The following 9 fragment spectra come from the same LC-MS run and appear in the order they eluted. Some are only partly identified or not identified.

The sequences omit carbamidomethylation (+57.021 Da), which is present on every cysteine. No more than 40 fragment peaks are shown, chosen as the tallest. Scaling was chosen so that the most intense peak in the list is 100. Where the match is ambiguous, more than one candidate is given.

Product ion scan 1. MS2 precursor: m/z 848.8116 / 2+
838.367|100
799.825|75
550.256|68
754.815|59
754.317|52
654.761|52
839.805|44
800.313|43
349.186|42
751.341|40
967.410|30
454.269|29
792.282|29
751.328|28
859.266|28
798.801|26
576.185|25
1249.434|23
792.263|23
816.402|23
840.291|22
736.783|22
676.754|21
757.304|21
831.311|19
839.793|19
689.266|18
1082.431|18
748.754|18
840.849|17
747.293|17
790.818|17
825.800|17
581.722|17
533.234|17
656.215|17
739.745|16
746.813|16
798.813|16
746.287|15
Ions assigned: y3 +SSR = 349.186, y5 +SN = 550.256, y7 +SN = 751.328, y8 +S = 838.367, y9 +E = 967.410, y10 +D = 1082.431, y11 +S[+79.9663] = 1249.434, y13 2+ +SC = 748.754, y14 2+ +S = 792.263, b7 = 859.266, y5-NH3 = 533.234, y13-H2O 2+ = 739.745, prec-H3PO4 2+ = 799.825, prec-H2O 2+ = 839.805, prec-NH3 2+ = 840.291
Likeliest peptide: ISSCS[+79.9663]DESSNSNSSR
Estimated probability: 0.95
Modified residues: phosphorylation on S5; Monoisotopic mass: 1695.6043 Da; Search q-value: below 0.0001; Residues whose order the peaks leave open: S3-C4, S9-N10, S11-N12, S13-R15

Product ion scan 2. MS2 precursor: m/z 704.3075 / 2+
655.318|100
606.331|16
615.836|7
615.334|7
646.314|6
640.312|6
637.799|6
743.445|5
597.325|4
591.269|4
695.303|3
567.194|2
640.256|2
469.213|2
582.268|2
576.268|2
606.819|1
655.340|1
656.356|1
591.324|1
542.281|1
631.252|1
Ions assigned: y6 = 743.445, b10 2+ = 631.252, b5-H3PO4 = 567.194, b10-H3PO4 2+ = 582.268, prec-H3PO4 2+ = 655.318, prec-H2O 2+ = 695.303
Likeliest peptide: S[+79.9663]SRSS[+79.9663]PELTRK
Estimated probability: 0.20
Alternatives: SS[+79.9663]RSS[+79.9663]PELTRK, probability 0.15; SSRS[+79.9663]S[+79.9663]PELTRK, probability 0.15; something else, probability 0.50

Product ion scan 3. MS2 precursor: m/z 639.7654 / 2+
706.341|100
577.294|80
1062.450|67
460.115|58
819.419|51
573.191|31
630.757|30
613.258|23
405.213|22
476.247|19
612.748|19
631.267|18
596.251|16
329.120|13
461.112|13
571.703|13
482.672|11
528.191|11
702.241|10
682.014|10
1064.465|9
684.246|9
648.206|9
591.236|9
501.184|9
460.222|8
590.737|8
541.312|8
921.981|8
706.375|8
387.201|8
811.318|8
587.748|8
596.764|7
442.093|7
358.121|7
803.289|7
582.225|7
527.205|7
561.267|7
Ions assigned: y4 = 405.213, y5 +A = 476.247, y6 +T = 577.294, y7 +E = 706.341, y8 +I = 819.419, y9 +Y[+79.9663] = 1062.450, y10 2+ +E = 596.251, b3 +SEY[+79.9663] = 460.115, b4 +I = 573.191, b5 +E = 702.241, b6 +T = 803.289, y4-H2O = 387.201, y10-NH3 2+ = 587.748, b3-H2O = 442.093, prec-H2O 2+ = 630.757
Likeliest peptide: SEY[+79.9663]IETASGNK
Estimated probability: 0.99
Modified residues: phosphorylation on Y3; Monoisotopic mass: 1277.5177 Da; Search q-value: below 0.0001; Residues whose order the peaks leave open: S8-K11

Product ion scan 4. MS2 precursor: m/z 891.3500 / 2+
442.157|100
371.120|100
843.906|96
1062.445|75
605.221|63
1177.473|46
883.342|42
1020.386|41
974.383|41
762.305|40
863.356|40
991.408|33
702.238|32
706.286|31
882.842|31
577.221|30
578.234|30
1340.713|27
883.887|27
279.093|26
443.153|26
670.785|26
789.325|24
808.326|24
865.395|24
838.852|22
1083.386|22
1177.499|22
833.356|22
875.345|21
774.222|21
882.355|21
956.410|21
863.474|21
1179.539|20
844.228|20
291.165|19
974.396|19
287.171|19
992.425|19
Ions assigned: y6 = 762.305, y7 +T = 863.356, y8 +Q = 991.408, y9 +A = 1062.445, y10 +D = 1177.473, y12 2+ +AY = 706.286, b4 = 371.120, b5 +A = 442.157, b6 +Y = 605.221, b10 = 1020.386, y3-H2O = 287.171, y8-NH3 = 974.383, b7-H2O = 702.238, a6 = 577.221, prec-H2O 2+ = 882.355, prec-NH3 2+ = 882.842, prec-NH3 2+ isotope = 883.342
Likeliest peptide: [-17.0265]-QGSDAYDAQTY[+79.9663]DVASK
Estimated probability: 0.90
Modified residues: cyclisation to pyroglutamate on the N-terminus and phosphorylation on Y11; Monoisotopic mass: 1780.6829 Da; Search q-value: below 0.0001; Residues whose order the peaks leave open: Q1-D4, Y11-K16

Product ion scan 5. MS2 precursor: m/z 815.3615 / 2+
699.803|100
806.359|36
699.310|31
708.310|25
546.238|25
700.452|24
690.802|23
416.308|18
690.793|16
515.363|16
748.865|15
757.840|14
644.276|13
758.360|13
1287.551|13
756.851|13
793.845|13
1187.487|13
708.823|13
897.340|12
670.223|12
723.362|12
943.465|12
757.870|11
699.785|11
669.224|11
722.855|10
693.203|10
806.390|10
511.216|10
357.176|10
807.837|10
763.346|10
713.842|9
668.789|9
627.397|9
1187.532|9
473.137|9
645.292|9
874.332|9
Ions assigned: y4 = 515.363, y6 +GQ = 700.452, y7 +Y[+79.9663] = 943.465, y9 +TY[+79.9663] = 1287.551, y9 2+ = 644.276, y10 2+ +Q = 708.310, y11 2+ +V = 757.840, y10-H2O 2+ = 699.310, y10-NH3 2+ = 699.803, b5-H2O = 669.224, prec-H2O 2+ = 806.359
Likeliest peptide: DVQTY[+79.9663]Y[+79.9663]GQVLKR
Estimated probability: 0.98
Modified residues: phosphorylation on Y5 and phosphorylation on Y6; Monoisotopic mass: 1628.7001 Da; Residues whose order the peaks leave open: T4-Y5, G7-Q8, V9-R12

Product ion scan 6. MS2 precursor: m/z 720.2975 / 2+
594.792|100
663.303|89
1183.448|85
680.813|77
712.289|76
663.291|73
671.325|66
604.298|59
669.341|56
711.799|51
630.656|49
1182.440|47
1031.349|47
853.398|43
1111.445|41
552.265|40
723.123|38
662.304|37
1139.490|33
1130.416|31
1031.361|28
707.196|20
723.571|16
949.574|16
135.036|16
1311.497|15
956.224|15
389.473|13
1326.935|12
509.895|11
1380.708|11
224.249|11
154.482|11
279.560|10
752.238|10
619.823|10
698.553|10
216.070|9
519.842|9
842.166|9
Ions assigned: y8 = 1182.440, y9 +E = 1311.497, b7 = 1031.349, b8 +V = 1130.416, prec-NH3 2+ = 711.799
Likeliest peptide: KESY[+79.9663]SIY[+79.9663]VYK
Estimated probability: 0.90
Modified residues: phosphorylation on Y4 and phosphorylation on Y7; Monoisotopic mass: 1438.5823 Da; Residues whose order the peaks leave open: S3-Y7, Y9-K10

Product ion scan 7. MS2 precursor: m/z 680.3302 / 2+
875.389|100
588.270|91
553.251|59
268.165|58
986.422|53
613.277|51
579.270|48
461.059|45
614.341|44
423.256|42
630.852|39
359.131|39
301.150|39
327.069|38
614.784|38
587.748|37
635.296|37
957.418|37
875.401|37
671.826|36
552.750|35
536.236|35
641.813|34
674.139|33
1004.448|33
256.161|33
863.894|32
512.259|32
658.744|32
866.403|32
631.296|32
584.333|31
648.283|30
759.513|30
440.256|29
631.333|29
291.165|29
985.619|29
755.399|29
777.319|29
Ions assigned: y3 +SGK = 291.165, y7 = 875.389, y9 2+ +TQ = 552.750, y10 2+ +A = 588.270, b3 +LAA = 256.161, b6 +TQV = 584.333, y8-NH3 = 986.422, y10-H2O 2+ = 579.270, y11-H2O 2+ = 614.784, prec-H3PO4 2+ = 631.333, prec-NH3 2+ = 671.826, int. ATQ = 301.150
Likeliest peptide: LAATQVEY[+79.9663]ISGK
Estimated probability: 0.90
Modified residues: phosphorylation on Y8; Monoisotopic mass: 1358.6483 Da; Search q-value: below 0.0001; Residues whose order the peaks leave open: L1-A2, T4-Q5, E7-I9, S10-K12

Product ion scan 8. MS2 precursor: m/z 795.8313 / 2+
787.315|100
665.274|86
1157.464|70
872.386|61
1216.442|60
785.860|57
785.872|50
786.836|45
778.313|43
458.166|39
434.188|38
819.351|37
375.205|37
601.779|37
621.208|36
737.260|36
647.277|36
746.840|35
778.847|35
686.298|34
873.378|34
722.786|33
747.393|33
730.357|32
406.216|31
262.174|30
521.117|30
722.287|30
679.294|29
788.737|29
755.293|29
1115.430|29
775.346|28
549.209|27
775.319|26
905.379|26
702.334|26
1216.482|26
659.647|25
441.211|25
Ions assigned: y4 = 434.188, y5 +D = 549.209, y8 +VSH = 872.386, y10 +TY[+79.9663] = 1216.442, y12 2+ +NL = 722.287, b3 +FNL = 375.205, b7 = 905.379, b9 +HD = 1157.464, b11 2+ +GD = 665.274, b12 2+ +D = 722.786, y7-H2O = 755.293, prec-H3PO4 2+ = 746.840, prec-H2O 2+ = 786.836, prec-NH3 2+ = 787.315, int. LTY[+79.9663] = 458.166
Likeliest peptide: FNLTY[+79.9663]VSHDGDDK
Estimated probability: 0.95
Modified residues: phosphorylation on Y5; Monoisotopic mass: 1589.6399 Da; Residues whose order the peaks leave open: N2-L3, T4-Y5, V6-S7, G10-D11

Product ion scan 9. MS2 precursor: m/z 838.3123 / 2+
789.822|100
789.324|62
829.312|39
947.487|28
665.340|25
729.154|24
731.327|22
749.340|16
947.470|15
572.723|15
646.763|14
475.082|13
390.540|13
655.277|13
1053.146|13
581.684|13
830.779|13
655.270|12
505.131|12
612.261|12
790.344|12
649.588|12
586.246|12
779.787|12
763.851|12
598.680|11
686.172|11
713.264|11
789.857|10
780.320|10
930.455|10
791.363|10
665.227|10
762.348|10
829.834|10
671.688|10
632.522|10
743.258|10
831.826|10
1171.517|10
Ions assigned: y5 = 665.340, y8 +PAN = 947.470, y10 2+ +GS[+79.9663] = 586.246, y12 2+ +SS[+79.9663] = 713.264, b4 = 505.131, b6 +GS[+79.9663] = 729.154, y6-NH3 = 762.348, y8-NH3 = 930.455, prec-H3PO4 2+ = 789.324, prec-H2O 2+ = 829.312, prec-H3PO4 2+ isotope = 789.822
Likeliest peptide: YSSS[+79.9663]GS[+79.9663]PANSFHFK
Estimated probability: 0.30
Alternatives: Y[+79.9663]SSSGS[+79.9663]PANSFHFK, probability 0.30; YSS[+79.9663]SGS[+79.9663]PANSFHFK, probability 0.25; something else, probability 0.15

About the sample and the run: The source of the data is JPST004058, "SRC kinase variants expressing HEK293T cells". Sample origin: Homo sapiens. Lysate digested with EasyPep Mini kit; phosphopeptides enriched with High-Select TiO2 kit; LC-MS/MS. Cleaved with trypsin.